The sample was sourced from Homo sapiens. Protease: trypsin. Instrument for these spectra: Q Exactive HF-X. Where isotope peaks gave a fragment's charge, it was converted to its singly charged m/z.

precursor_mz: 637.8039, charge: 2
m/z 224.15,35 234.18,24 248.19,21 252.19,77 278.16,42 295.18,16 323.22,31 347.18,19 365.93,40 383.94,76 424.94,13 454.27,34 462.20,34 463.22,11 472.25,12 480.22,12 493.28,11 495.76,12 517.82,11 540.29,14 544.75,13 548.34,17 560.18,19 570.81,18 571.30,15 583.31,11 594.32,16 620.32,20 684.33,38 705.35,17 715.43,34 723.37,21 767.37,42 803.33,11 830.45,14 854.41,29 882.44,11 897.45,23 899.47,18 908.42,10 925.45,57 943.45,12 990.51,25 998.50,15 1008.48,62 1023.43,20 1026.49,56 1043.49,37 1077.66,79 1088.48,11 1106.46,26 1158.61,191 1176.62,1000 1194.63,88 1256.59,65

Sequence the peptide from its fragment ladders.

A precursor at m/z 637.8039 with charge 2+ means a neutral mass of 1273.593 Da.

y series, reading in from the C-terminus, initial value water plus a proton (19.018):
y 252.19: +233.17 = a gap of unknown composition
y 323.22: +71.03 = A
y 454.27: +131.05 = M
y 583.31: +129.04 = E
y 715.43: +132.12 = K(+4.03)
y 830.45: +115.02 = D
Going from the last y ion to the whole peptide (MH+): 444.15 = a gap of unknown composition

b ions in order from the N-terminus, measured from a proton (1.007):
b 278.16: +277.15 = a gap of unknown composition
b 560.18: +282.02 = a gap of unknown composition
b 1023.43: +463.25 = a gap of unknown composition
Taking water and the last b ion from MH+ leaves 233.16 = a gap of unknown composition

Given the precursor mass, the b ion at 278.16 and the y ion at 830.45 break bonds that are 167.00 apart: S(+79.97)

Putting the steps together: {277.15}S[+79.9663]DK[+4.0251]EMA{233.17}. This is not a full sequence.

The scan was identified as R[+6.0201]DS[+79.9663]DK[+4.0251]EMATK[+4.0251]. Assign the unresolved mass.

R[+6.0201]D accounts for the 277.15 gap (calc. 277.148).
TK[+4.0251] accounts for the 233.17 gap (calc. 233.168).
Its calculated mass is 1273.592 Da, and the precursor gives 1273.593.

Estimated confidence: 0.99
Labelled peaks: 234.18 (y2-H2O), 252.19 (y2), 278.16 (b2), 323.22 (y3), 347.18 (b3-H3PO4), 454.27 (y4), 462.20 (b4-H3PO4), 463.22 (b8-H3PO4^2), 560.18 (b4), 583.31 (y5), 594.32 (b5-H3PO4), 715.43 (y6), 723.37 (b6-H3PO4), 803.33 (b6-H2O), 830.45 (y7), 854.41 (b7-H3PO4), 899.47 (y8-H3PO4), 925.45 (b8-H3PO4), 1023.43 (b8), 1026.49 (b9-H3PO4), 1106.46 (b9-H2O)